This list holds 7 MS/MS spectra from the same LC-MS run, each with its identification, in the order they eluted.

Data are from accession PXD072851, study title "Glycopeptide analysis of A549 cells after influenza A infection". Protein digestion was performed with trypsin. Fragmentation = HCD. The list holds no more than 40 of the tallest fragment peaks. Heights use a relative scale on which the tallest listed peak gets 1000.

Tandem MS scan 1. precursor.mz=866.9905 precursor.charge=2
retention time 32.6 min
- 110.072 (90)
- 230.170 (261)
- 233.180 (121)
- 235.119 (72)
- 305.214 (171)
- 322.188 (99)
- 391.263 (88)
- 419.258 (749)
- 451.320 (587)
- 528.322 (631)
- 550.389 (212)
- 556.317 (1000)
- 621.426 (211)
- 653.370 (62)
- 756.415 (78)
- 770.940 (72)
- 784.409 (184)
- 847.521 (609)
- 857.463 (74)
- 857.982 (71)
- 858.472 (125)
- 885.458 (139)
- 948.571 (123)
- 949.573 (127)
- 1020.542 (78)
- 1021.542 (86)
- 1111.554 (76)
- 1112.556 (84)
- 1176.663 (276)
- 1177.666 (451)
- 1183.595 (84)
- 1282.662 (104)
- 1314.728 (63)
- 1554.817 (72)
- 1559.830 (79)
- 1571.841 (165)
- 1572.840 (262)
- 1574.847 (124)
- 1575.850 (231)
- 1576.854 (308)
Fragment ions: 556.32 is b2 | 419.26 is b1 | 528.32 is a2 | 847.52 is y5 | 451.32 is y1 | 1177.67 is y8 13C | 1176.66 is y8 | 550.39 is y2 | 621.43 is y3 | 784.41 is b4 | 305.21 is intact tag | 885.46 is b5 | 949.57 is y6 13C | 858.47 is a5 13C | 948.57 is y6 | 110.07 is H immonium | 391.26 is a1 | 1112.56 is b7 13C | 756.42 is a4 | 1111.55 is b7 | 857.46 is a5 | 235.12 is internal HP | 857.98 is precursor-NH3²⁺ | 653.37 is b3
Possible sequences:
#1 (tmtpro)-NHPMTPEAVK(tmtpro) picked at isotope +1 (very strong)

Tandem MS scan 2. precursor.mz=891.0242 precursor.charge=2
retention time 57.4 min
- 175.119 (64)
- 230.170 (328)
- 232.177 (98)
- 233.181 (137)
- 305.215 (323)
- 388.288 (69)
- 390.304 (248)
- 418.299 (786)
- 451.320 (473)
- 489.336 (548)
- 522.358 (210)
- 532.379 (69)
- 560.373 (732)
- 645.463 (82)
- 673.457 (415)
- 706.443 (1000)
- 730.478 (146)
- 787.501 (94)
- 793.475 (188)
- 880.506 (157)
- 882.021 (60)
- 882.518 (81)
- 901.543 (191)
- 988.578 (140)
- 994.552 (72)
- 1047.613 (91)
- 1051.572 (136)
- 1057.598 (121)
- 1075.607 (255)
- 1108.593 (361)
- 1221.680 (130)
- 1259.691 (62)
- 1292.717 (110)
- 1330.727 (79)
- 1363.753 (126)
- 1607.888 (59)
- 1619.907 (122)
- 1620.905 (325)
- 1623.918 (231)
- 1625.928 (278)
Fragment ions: 706.44 is y4 | 418.30 is b1 | 560.37 is b3 | 489.34 is b2 | 451.32 is y1 | 673.46 is b4 | 1108.59 is y9 | 305.22 is intact tag | 1075.61 is b9 | 390.30 is a1 | 522.36 is y2 | 901.54 is b7 | 793.48 is y5 | 880.51 is y6 | 730.48 is b5 | 988.58 is b8 | 1051.57 is y8 | 1221.68 is y10 | 1363.75 is y12 | 1057.60 is b9-H2O | 1292.72 is y11 | 787.50 is b6 | 1047.61 is a9 | 645.46 is a4 | 882.52 is precursor-NH3²⁺ | 1330.73 is b12 | 994.55 is y7 | 532.38 is a3 | 1259.69 is b11 | 882.02 is precursor-H2O²⁺
Possible sequences:
#1 (tmtpro)-LAALGGNSSPSAK(tmtpro) (very strong)

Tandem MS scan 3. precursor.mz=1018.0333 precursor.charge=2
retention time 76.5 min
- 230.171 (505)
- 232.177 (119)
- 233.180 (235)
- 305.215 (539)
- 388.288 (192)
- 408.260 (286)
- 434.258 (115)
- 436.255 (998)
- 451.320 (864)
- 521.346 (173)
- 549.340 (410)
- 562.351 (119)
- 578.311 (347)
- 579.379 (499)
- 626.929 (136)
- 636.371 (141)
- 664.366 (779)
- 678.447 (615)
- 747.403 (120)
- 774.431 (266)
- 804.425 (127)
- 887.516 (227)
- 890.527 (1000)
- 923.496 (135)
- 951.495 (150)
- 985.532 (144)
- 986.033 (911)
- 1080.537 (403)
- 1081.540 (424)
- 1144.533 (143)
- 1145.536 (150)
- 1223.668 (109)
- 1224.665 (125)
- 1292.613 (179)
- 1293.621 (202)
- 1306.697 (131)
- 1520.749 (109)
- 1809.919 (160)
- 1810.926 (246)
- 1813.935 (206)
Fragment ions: 890.53 is y5 | 436.26 is b1 | 986.03 is precursor-CH4SO²⁺ 13C | 451.32 is y1 | 664.37 is b3 | 678.45 is y3 | 305.22 is intact tag | 579.38 is y2 | 1081.54 is b7-CH4SO 13C | 549.34 is b2 | 1080.54 is b7-CH4SO | 408.26 is a1 | 1293.62 is b9-CH4SO 13C | 1292.61 is b9-CH4SO | 521.35 is a2 | 1145.54 is b7 13C | 951.50 is b6-CH4SO | 985.53 is precursor-CH4SO²⁺ | 1144.53 is b7 | 636.37 is a3 | 1306.70 is y9-CH4SO | 804.43 is b5-CH4SO | 1224.67 is y8 13C | 747.40 is b4-CH4SO | 562.35 is y2-NH3 | 1223.67 is y8
Possible sequences:
#1 (tmtpro)-MIDM(ox)GFEPDVQK(tmtpro) picked at isotope +1 (very strong)

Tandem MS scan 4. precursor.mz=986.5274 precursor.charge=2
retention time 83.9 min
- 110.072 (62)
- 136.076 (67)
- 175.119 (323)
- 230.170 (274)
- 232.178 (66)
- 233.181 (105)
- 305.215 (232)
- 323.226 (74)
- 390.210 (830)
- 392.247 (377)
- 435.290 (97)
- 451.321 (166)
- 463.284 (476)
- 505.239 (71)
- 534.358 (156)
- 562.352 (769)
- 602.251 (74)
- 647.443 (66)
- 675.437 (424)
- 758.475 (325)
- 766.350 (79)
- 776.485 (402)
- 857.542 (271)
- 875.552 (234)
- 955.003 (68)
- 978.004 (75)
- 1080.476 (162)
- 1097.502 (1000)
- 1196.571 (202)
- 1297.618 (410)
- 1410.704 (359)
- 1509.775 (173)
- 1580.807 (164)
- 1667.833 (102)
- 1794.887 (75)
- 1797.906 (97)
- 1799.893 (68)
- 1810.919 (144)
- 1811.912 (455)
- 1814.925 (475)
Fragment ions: 1097.50 is y9 | 390.21 is y3 | 562.35 is b3 | 463.28 is b2 | 675.44 is b4 | 1297.62 is y11 | 776.49 is b5 | 392.25 is b1 | 1410.70 is y12 | 758.48 is b5-H2O | 175.12 is y1 | 857.54 is b6-H2O | 875.55 is b6 | 305.22 is intact tag | 1196.57 is y10 | 1509.78 is y13 | 1580.81 is y14 | 1080.48 is y9-NH3 | 534.36 is a3 | 435.29 is a2 | 766.35 is y6 | 602.25 is y5-NH3 | 505.24 is y4 | 136.08 is Y immonium | 647.44 is a4
Possible sequences:
#1 (tmtpro)-SAVITVPAYFNDSQR (very strong)

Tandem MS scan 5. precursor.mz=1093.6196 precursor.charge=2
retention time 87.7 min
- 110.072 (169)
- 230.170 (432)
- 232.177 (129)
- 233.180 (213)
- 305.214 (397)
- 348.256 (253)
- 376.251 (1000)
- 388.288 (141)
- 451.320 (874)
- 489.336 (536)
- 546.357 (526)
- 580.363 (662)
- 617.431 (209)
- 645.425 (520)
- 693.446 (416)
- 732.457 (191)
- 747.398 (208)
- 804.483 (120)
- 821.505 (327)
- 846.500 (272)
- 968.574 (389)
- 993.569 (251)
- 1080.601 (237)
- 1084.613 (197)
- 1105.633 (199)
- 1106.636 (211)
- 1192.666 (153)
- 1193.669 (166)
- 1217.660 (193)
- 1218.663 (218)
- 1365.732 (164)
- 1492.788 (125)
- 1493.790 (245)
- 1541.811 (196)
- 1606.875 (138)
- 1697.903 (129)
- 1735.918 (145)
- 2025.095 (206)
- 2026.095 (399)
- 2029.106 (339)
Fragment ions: 376.25 is b1 | 451.32 is y1 | 580.36 is y2 | 489.34 is b2 | 546.36 is b3 | 645.43 is b4 | 693.45 is y3 | 305.21 is intact tag | 968.57 is y5 | 821.51 is y4 | 846.50 is b6 | 348.26 is a1 | 993.57 is b7 | 1493.79 is b11 13C | 1080.60 is b8 | 1218.66 is b9 13C | 1106.64 is y6 13C | 617.43 is a4 | 1105.63 is y6 | 1084.61 is precursor-NH3²⁺ | 1217.66 is b9 | 732.46 is b5 | 110.07 is H immonium | 1193.67 is y7 13C | 1192.67 is y7 | 1492.79 is b11 | 804.48 is y4-NH3
Possible sequences:
#1 (tmtpro)-ALGVSNFSHFQIEK(tmtpro) picked at isotope +1 (very strong)

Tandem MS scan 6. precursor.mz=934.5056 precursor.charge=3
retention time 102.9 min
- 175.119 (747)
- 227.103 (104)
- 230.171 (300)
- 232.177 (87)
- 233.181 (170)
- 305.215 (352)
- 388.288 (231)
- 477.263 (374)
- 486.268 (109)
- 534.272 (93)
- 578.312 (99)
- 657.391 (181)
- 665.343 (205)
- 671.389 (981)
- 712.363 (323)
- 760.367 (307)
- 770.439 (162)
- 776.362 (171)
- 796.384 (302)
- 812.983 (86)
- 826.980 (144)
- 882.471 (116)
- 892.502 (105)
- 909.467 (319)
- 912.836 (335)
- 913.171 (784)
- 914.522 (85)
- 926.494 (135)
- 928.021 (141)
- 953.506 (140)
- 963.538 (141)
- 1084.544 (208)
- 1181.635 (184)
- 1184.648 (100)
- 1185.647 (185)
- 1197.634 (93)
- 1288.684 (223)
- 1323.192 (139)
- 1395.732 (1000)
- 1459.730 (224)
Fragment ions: 1395.73 is y13-CH4SO | 671.39 is b7²⁺ | 913.17 is precursor-CH4SO³⁺ 13C | 175.12 is y1 | 477.26 is b2 | 305.22 is intact tag | 912.84 is precursor-CH4SO³⁺ | 712.36 is y6-CH4SO | 909.47 is b6 | 796.38 is b5 | 1459.73 is y13 | 1084.54 is y10-CH4SO | 665.34 is b4 | 776.36 is y6 | 770.44 is b9²⁺ | 826.98 is b10²⁺ | 963.54 is b13²⁺ | 928.02 is b12²⁺ | 953.51 is y9-CH4SO | 882.47 is y8-CH4SO | 486.27 is y4-CH4SO | 892.50 is b11²⁺ | 227.10 is internal PE | 578.31 is b3 | 1197.63 is y11-CH4SO
Possible sequences:
#1 (tmtpro)-GDTSMLK(tmtpro)PTLMAAVPEIM(ox)DR picked at isotope +1 (strong)
#2 (tmtpro)-GDTSMLK(tmtpro)PTLMAAVP(ox)EIMDR picked at isotope +1 (very weak)
#3 (tmtpro)-GDTSMLK(tmtpro)PTLM(ox)AAVPEIMDR picked at isotope +1 (very weak)
Too few site-determining ions to place the modification firmly.

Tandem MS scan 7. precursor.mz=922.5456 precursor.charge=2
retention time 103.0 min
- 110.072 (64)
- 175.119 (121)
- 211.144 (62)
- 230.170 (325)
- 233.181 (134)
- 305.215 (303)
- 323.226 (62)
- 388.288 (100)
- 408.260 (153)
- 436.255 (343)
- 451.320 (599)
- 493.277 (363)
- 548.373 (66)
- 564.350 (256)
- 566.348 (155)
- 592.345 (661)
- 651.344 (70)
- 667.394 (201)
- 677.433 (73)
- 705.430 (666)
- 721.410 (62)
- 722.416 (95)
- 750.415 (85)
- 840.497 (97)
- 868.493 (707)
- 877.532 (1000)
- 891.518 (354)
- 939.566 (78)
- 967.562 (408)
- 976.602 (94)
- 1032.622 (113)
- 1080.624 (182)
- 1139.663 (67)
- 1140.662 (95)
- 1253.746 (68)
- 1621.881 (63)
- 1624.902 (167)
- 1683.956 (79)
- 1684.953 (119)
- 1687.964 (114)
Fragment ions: 877.53 is y5 | 868.49 is b5 | 705.43 is b4 | 592.35 is b3 | 451.32 is y1 | 967.56 is b6 | 493.28 is b2 | 436.26 is b1 | 305.22 is intact tag | 564.35 is a3 | 667.39 is y3 | 566.35 is y2 | 408.26 is a1 | 840.50 is a5 | 1140.66 is y7 13C | 976.60 is y6 | 939.57 is a6 | 677.43 is a4 | 1139.66 is y7 | 211.14 is internal PL
Possible sequences:
#1 (tmtpro)-MGVIYVPLTDK(tmtpro) (very strong)